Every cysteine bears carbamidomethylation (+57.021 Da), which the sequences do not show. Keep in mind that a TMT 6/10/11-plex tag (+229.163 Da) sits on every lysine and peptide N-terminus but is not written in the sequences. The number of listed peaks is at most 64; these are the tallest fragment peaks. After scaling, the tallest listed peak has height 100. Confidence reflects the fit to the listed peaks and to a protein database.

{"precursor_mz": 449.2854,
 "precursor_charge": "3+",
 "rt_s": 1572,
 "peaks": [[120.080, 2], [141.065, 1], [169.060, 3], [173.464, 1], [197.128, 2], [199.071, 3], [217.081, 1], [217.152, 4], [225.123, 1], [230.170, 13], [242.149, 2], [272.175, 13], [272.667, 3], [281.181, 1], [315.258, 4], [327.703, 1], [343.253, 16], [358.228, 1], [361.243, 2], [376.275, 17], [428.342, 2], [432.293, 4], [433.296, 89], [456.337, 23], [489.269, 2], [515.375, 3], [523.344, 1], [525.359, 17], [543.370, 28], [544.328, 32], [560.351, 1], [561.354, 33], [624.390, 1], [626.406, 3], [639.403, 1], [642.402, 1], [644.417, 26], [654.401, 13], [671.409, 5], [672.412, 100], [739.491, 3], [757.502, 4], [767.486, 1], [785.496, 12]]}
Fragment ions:
* 672.412 = b4
* 433.296 = y2
* 561.354 = y3
* 544.328 = y3-17
* 543.370 = b3
* 644.417 = a4
* 456.337 = b2
* 525.359 = b3-18
* 376.275 = y1
* 343.253 = b1
* 654.401 = b4-18
* 230.170 = whole tag
* 785.496 = b5
* 315.258 = a1
* 217.152 = y2^2+
* 757.502 = a5
* 515.375 = a3
* 272.667 = y3-17^2+
* 199.071 = internal-SE-18
* 428.342 = a2
* 242.149 = internal-LQ
* 217.081 = internal-SE
* 767.486 = b5-18
* 281.181 = y3^2+
Interpretation: LLSELQGK (firm, 99%)
Elemental formula: C55[13C]8H110N12[15N]2O17; Theoretical neutral mass: 1344.8382 Da; Precursor error: -2.9 ppm; Share of listed intensity explained: 90%; Backbone bonds with an ion: 7 of 7; Source protein: 60S acidic ribosomal protein P2-like protein (CTHT_0009060, G0S079); Protein positions: 42-49; Measured neutral mass: 1344.834 Da; Residues the ladder does not order: none

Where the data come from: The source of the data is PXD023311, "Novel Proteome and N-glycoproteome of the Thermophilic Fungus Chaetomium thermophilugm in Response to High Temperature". Biological source: Thermochaetoides thermophila. The proteins had been digested by trypsin. The peptide ions were fragmented by HCD; the mass spectrometer was Q Exactive Plus.